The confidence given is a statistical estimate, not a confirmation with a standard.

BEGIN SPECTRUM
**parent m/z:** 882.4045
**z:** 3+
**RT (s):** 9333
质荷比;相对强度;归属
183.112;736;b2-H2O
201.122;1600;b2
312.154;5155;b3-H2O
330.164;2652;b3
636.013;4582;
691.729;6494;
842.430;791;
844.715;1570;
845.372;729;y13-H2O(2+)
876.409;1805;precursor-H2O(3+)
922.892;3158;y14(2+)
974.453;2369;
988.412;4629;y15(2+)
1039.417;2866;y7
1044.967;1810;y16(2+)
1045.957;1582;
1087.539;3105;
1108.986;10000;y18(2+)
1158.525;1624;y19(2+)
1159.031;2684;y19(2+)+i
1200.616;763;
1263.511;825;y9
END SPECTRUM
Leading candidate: LSEVGALMHTETISHSYMHC[+57.0215]WR
Estimated confidence: 90%
PTMs: carbamidomethylation on C20; Molecular formula: C114H173N33O34S3; Theoretical neutral mass: 2644.1985 Da; Precursor error: -2.6 ppm; Matched intensity: 65%; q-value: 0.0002; Protein match: Isoleucine--tRNA ligase (ileS, Q88Q92); Position in protein: 385-406; Species: Pseudomonas putida; Precursor neutral mass: 2644.192 Da

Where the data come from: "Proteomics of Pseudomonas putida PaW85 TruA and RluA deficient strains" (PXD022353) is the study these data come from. The sample was prepared from Pseudomonas putida KT2440. Recorded for this sample: strain: PaW85 (KT2440 isogenic); material: whole cells; genotype: rluA deletion; medium: M9 glucose + casamino acids; time: mid-log phase. The protease used was trypsin. Measurements were performed with LTQ Orbitrap XL as the instrument.